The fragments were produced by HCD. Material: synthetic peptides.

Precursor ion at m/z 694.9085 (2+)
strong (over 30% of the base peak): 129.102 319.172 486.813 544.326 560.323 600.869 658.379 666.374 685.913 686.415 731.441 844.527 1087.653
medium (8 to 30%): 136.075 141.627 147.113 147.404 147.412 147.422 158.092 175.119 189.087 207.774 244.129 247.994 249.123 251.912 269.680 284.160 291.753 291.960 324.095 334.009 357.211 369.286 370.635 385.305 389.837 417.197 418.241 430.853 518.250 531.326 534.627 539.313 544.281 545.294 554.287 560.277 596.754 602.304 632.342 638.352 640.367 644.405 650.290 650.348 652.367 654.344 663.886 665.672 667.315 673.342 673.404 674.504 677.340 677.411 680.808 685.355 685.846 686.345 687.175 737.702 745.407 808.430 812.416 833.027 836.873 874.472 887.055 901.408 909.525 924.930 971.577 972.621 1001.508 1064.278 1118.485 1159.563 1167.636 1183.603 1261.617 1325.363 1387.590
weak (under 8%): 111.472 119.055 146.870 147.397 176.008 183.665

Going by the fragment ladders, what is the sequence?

Charge 2+ and m/z 694.9085 put the neutral mass of the precursor at 1387.802 Da.

Reading from the C-terminal end, the y series starts at water plus a proton (19.018):
y1 175.119: +156.101 = R
y3 319.172: +144.053 = tentatively G + S, order unknown
y4 418.241: +99.069 = V
y5 531.326: +113.085 = L/I
y6 644.405: +113.079 = L/I
y7 731.441: +87.036 = S
y8 844.527: +113.086 = L/I
y9 972.621: +128.094 = K
y10 1087.653: +115.032 = D
End of the y ladder to MH+: 301.16 = a stretch of undetermined residues

b fragments, read from the N-terminus, starting with one proton (1.007):
b2 189.087: +188.080 = tentatively G + M, or S + T, order unknown
b4 417.197: +228.110 = tentatively D + L/I, or E + V, or M + P, order unknown
b5 545.294: +128.097 = K
b6 658.379: +113.085 = L/I
b7 745.407: +87.028 = S
b9 971.577: +226.170 = a mass that would fit L/I + L/I

Across the two ladders, b 189.087 to the complement of y 1087.653: 113.08 = L/I

Partial sequence: [gap 188.080]LDKLSLLV[gap 144.053]R. L stands for leucine or isoleucine, which have the same mass.

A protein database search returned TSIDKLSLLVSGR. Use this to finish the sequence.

TS weighs 188.080, for the gap of 188.080.
SG weighs 144.053, for the gap of 144.053.
Peptide mass: 1387.803 Da (calculated).

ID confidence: high
Peak labels:
- y1-17, 158.09
- y1, 175.12
- b2, 189.09
- int DK, 244.13
- b3-18, 284.16
- y3, 319.17
- int IDK, 357.21
- b4, 417.20
- y4, 418.24
- y9^2+, 486.81
- y5, 531.33
- y10^2+, 544.33
- b5, 545.29
- y11^2+, 600.87
- b6-18, 640.37
- y6, 644.41
- b6, 658.38
- y7, 731.44
- b7, 745.41
- y8, 844.53
- b9, 971.58
- y9, 972.62
- y10, 1087.65